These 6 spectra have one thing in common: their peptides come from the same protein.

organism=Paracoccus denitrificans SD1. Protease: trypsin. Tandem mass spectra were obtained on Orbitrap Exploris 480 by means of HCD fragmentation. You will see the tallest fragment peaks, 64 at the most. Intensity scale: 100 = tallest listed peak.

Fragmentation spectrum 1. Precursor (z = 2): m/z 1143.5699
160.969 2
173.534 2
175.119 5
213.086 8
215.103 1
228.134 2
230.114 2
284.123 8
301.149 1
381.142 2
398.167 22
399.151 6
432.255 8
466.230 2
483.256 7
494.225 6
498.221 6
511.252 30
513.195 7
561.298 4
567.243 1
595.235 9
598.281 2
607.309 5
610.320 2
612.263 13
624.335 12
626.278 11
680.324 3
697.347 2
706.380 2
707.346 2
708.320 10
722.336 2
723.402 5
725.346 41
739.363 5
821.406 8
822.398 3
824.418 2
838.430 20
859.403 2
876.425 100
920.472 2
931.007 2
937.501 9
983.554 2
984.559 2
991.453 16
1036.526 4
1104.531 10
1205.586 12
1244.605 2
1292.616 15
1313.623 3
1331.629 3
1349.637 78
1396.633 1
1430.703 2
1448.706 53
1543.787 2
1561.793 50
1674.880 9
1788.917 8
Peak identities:
175.119  y1 +R
432.255  y4 +GSI
561.298  y5 +E
876.425  y8 +PSM
991.453  y9 +D
1104.531  y10 +L
1205.586  y11 +T
1292.616  y12 +S
1349.637  y13 +G
1448.706  y14 +V
1561.793  y15 +I
1674.880  y16 +I
1788.917  y17 +N
1036.526  y20^2 +PDA
215.103  b2 +VD
498.221  b5 +PDA
612.263  b6 +N
725.346  b7 +I
838.430  b8 +I
937.501  b9 +V
859.403  y8-17
1331.629  y13-18
1430.703  y14-18
1543.787  y15-18
595.235  b6-17
708.320  b7-17
821.406  b8-17
920.472  b9-17
697.347  a7
213.086  DP internal
228.134  NI internal
284.123  PDA internal
398.167  PDAN internal
399.151  DPDA internal
511.252  PDANI internal
624.335  PDANII internal
Leading candidate: VDPDANIIVGSTLDPSMEGSIR
How sure: 99%

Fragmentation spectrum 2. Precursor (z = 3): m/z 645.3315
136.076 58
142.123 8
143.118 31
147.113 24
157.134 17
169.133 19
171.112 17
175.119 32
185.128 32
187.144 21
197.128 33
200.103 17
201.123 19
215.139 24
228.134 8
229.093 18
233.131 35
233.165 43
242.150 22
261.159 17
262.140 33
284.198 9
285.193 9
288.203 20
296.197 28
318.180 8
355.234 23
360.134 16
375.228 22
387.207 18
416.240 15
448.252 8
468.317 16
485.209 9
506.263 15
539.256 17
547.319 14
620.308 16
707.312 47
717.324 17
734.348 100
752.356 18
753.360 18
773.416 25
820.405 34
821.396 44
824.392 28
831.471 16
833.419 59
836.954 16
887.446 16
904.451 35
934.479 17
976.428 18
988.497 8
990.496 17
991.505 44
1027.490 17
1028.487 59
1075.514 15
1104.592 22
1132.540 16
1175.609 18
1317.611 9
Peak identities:
147.113  y1 +K
262.140  y2 +D
375.228  y3 +I
506.263  y4 +M
620.308  y5 +N
734.348  y6 +N
833.419  y7 +V
904.451  y8 +A
1075.514  y10 +GN
1132.540  y11 +G
1317.611  y14 +GGA
215.139  b2 +IT
717.324  y6-17
197.128  b2-18
296.197  b3-18
187.144  a2
229.093  GGN internal
360.134  NNM internal
Leading candidate: ITVFGVGGAGGNAVNNMIDK
How sure: 99%

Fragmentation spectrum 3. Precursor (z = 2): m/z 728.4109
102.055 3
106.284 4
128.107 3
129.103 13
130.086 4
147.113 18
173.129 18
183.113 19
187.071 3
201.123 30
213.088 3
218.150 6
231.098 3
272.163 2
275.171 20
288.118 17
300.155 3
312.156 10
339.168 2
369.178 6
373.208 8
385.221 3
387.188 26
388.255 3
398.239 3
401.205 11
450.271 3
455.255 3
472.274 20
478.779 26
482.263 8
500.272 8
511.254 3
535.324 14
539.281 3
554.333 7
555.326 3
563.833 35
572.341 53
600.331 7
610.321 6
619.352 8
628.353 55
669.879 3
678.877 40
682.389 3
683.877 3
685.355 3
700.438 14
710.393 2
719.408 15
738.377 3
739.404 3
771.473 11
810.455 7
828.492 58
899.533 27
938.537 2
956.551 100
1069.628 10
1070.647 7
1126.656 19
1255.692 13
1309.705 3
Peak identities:
147.113  y1 +K
218.150  y2 +A
275.171  y3 +G
388.255  y4 +I
572.341  y6 +PS
700.438  y7 +K
771.473  y8 +A
828.492  y9 +G
899.533  y10 +A
450.271  y10^2
956.551  y11 +G
478.779  y11^2
1069.628  y12 +L
535.324  y12^2
1126.656  y13 +G
563.833  y13^2
1255.692  y14 +E
628.353  y14^2
678.877  y15^2 +T
201.123  b2 +VT
387.188  b4 +EG
500.272  b5 +L
685.355  b8 +GAG
1309.705  b15
129.103  y1-18
130.086  y1-17
554.333  y6-18
938.537  y11-18
619.352  y14-18^2
669.879  y15-18^2
183.113  b2-18
312.156  b3-18
369.178  b4-18
482.263  b5-18
539.281  b6-18
610.321  b7-18
738.377  b9-18
173.129  a2
472.274  a5
719.408  prec-18^2
187.071  EG internal
213.088  TE-18 internal
231.098  TE internal
288.118  TEG internal
300.155  EGL internal
401.205  TEGL internal
102.055  imm. E
Leading candidate: VTEGLGAGAKPSIGAK
How sure: 99%

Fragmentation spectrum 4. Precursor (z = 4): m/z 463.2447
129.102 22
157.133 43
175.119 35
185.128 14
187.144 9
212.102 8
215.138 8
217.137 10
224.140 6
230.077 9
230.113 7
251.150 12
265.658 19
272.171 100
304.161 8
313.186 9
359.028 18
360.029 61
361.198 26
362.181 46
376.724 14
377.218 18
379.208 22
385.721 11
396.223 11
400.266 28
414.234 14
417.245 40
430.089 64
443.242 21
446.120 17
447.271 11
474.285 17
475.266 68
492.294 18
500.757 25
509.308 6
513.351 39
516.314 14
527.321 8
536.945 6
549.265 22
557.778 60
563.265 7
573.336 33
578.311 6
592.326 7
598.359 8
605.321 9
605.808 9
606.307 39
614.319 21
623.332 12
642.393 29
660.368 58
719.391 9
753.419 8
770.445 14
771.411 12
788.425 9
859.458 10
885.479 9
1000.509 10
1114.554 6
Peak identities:
175.119  y1 +R
272.171  y2 +P
400.266  y3 +K
513.351  y4 +L
642.393  y5 +E
770.445  y6 +Q
885.479  y7 +D
443.242  y7^2
1000.509  y8 +D
500.757  y8^2
1114.554  y9 +N
557.778  y9^2
614.319  y10^2 +L
536.945  y13^3 +HLM
379.208  b3 +QIH
492.294  b4 +L
623.332  b5 +M
313.186  y5-17^2
753.419  y6-17
376.724  y6-18^2
377.218  y6-17^2
549.265  y9-17^2
605.808  y10-17^2
224.140  b2-18
361.198  b3-18
362.181  b3-17
474.285  b4-18
475.266  b4-17
605.321  b5-18
606.307  b5-17
719.391  b6-17
230.077  ND internal
251.150  IH internal
Leading candidate: QIHLMLNDDQELKPR
How sure: 99%
Probably co-isolated: ALQTLAQSGVLER, charge 3, m/z 462.60; its peaks: b2 185.128, y2 304.161, b4 414.234, y3 417.245, y4 516.314, b5 527.321, y5 573.336, b6 598.359, y6 660.368, y7 788.425, y8 859.458

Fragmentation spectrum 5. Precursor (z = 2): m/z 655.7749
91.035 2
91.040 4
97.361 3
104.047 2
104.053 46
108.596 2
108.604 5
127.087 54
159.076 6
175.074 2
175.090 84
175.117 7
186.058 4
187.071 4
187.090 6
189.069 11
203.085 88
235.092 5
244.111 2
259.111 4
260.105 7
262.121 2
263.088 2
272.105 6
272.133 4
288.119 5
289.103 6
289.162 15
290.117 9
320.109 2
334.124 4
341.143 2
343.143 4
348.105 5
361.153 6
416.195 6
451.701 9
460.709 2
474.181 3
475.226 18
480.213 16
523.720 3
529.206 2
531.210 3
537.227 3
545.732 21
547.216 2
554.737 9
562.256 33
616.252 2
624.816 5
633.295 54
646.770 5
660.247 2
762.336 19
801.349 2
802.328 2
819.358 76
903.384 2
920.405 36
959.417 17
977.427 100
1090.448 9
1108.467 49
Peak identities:
175.117  y1 +R
289.162  y2 +N
475.226  y4 +GE
562.256  y5 +S
633.295  y6 +A
762.336  y7 +E
819.358  y8 +G
920.405  y9 +T
460.709  y9^2
977.427  y10 +G
1108.467  y11 +M
554.737  y11^2
203.085  b2 +AM
334.124  b3 +M
272.133  y2-17
801.349  y8-18
802.328  y8-17
903.384  y9-17
451.701  y9-18^2
959.417  y10-18
480.213  y10-18^2
1090.448  y11-18
545.732  y11-18^2
474.181  b5-18
531.210  b6-18
660.247  b7-18
175.090  a2
646.770  prec-18^2
159.076  GT internal
187.071  GE internal
189.069  MG internal
235.092  MM-28 internal
263.088  MM internal
272.105  MGT-18 internal
288.119  TGE internal
290.117  MGT internal
320.109  MMG internal
104.053  imm. M
Leading candidate: AMMGTGEASGENR
How sure: 99%

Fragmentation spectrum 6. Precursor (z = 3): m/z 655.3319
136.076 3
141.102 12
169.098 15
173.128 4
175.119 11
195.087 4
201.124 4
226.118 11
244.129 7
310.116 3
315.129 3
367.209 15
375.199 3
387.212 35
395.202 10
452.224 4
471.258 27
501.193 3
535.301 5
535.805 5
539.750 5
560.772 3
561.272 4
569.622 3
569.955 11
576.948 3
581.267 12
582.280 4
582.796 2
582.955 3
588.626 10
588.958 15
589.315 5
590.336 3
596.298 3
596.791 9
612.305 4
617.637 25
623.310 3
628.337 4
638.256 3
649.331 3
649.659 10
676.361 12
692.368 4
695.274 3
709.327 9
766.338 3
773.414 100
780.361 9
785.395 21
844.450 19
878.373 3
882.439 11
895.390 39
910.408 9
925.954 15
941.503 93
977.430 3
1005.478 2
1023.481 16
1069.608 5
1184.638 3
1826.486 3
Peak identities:
175.119  y1 +R
375.199  y3 +AE
676.361  y6 +STI
773.414  y7 +P
387.212  y7^2
844.450  y8 +A
941.503  y9 +P
471.258  y9^2
1069.608  y10 +K
535.301  y10^2
1184.638  y11 +D
628.337  y12^2 +A
692.368  y13^2 +Q
785.395  y15^2 +GE
569.622  y16^3 +H
882.439  y17^2 +G
588.626  y17^3
925.954  y18^2 +S
617.637  y18^3
201.124  b2 +IS
395.202  b4 +GH
452.224  b5 +G
581.267  b6 +E
709.327  b7 +Q
780.361  b8 +A
895.390  b9 +D
1023.481  b10 +K
560.772  b11^2 +P
596.298  b12^2 +A
878.373  b9-17
1005.478  b10-18
173.128  a2
367.209  a4
649.331  prec-18^3
649.659  prec-17^3
141.102  PA-28 internal
169.098  PA internal
195.087  GH internal
244.129  DK internal
315.129  GEQ internal
535.805  y10^2 M+1
561.272  b11^2 M+1
588.958  y17^3 M+1
Leading candidate: ISGHGEQADKPAPSTIAER
How sure: 99%

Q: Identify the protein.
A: Cell division protein FtsZ (ftsZ, A1BAK7).

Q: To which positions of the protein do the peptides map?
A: QIHLMLNDDQELKPR (4-18), ITVFGVGGAGGNAVNNMIDK (19-38), VTEGLGAGAKPSIGAK (70-85), AMMGTGEASGENR (229-241), VDPDANIIVGSTLDPSMEGSIR (292-313), ISGHGEQADKPAPSTIAER (485-503).

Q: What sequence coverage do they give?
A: They cover 19% of the protein, 105 of its 544 residues.